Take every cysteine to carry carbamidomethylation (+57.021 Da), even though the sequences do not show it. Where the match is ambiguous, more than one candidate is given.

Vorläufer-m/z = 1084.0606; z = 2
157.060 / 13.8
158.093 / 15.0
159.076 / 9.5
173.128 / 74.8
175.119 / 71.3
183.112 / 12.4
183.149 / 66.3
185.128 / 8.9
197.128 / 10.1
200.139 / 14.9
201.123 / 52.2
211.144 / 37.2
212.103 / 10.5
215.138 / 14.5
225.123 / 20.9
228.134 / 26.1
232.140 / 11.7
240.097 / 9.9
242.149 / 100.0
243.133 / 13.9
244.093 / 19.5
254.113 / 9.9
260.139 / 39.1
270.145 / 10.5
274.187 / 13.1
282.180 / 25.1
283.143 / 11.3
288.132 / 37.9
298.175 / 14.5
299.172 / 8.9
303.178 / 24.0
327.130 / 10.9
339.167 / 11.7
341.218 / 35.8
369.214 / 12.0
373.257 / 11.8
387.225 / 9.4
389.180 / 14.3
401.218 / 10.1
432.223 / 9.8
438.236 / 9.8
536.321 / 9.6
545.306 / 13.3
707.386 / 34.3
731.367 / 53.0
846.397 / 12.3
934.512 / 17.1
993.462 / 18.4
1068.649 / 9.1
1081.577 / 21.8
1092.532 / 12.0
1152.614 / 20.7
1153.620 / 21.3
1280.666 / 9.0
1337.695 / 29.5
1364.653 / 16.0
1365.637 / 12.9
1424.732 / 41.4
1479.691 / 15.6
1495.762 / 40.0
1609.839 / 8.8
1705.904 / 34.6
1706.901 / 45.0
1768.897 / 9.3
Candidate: TVSSSPIASGQAFNIGNYVVR (99%)
Modified residues: none; Monoisotopic mass: 2166.1069 Da; Precursor mass error: -0.1 ppm; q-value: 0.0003; Order taken from the database: T1-V2, P6-I7, N14-I15, G16-N17
Peak labels: {"158.093": "y1-NH3", "173.128": "a2", "175.119": "y1", "183.112": "b2-H2O", "201.123": "b2", "270.145": "b3-H2O", "274.187": "y2", "282.180": "internal-PIA", "298.175": "internal-SPI", "369.214": "internal-SPIA", "373.257": "y3", "432.223": "internal-FNIG", "536.321": "y4", "707.386": "y6", "934.512": "y8", "1081.577": "y9", "1152.614": "y10", "1153.620": "y10 iso1", "1280.666": "y11", "1337.695": "y12", "1424.732": "y13", "1495.762": "y14", "1705.904": "y16", "1706.901": "y16 iso1"}

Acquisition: The proteins had been digested by trypsin. These are HCD spectra.